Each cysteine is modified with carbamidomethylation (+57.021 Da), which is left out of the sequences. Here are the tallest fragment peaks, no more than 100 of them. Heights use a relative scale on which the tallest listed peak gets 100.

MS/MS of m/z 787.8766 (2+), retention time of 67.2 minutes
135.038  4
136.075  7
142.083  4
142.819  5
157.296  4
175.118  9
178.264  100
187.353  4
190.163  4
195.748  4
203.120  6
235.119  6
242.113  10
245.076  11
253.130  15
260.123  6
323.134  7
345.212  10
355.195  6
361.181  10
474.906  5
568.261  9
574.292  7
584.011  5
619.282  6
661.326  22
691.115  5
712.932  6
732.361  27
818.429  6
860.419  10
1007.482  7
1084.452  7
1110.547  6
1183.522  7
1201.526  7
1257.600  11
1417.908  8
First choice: (pyro)-QLVDEFQASGGVGER
Match probability: 99%
Theoretical neutral mass: 1573.7372 Da | Precursor mass error: +0.9 ppm | From protein: Carnitine O-acetyltransferase (CRAT, A0A096P0H9) | Location: 69-83 | Measured neutral mass: 1573.739 Da | Residues whose order the peaks leave open: Q1-E5, G10-V12, G13-E14
Peak identities: 732.361 -> y8 | 661.326 -> y7 | 361.181 -> y3 | 860.419 -> y9 | 175.118 -> y1 | 568.261 -> b5 | 1007.482 -> y10 | 574.292 -> y6

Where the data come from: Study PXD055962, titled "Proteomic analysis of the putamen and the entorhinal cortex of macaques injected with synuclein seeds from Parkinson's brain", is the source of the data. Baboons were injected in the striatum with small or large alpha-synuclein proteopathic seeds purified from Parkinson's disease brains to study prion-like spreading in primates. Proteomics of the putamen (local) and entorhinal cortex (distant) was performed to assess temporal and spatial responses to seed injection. The sample: organism: Papio (baboon). Proteolytic enzyme: trypsin. MS/MS on Orbitrap Fusion Lumos, fragmentation by HCD.